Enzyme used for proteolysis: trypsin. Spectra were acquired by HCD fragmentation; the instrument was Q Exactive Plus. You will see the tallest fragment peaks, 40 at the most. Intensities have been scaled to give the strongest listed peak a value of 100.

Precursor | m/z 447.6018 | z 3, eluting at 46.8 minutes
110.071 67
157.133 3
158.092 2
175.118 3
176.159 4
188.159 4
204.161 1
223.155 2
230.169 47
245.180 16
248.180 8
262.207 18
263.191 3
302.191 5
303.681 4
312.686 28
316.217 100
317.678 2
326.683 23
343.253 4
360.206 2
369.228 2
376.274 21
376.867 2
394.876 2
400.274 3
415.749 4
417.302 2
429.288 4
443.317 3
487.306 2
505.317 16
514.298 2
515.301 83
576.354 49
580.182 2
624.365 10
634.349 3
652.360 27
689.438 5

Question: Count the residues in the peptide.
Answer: The peptide is 8 residues long.

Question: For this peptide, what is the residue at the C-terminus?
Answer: That is lysine (K).

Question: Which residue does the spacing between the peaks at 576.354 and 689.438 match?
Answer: The gap amounts to 113.084; the matching residue is leucine or isoleucine (L/I) at residue mass 113.084.

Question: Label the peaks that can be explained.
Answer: y1+ 376.27; y2+ 505.32; y3+ 576.35; y4+ 689.44; b1+ 343.25; b2+ 400.27; b3+ 515.30; b4+ 652.36; b4++ 326.68; b4-H2O+ 634.35; b4-H2O++ 317.68; a3+ 487.31; a4+ 624.37; immonium H 110.07; tag ion 230.17

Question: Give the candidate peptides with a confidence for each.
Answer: [TMT6plex]-LGDHIAEK[TMT6plex]
How sure: very strong

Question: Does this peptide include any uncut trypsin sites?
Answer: Count: 0.

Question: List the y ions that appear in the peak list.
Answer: y1, y2, y3 and y4.

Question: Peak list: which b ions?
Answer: b1, b2, b3 and b4.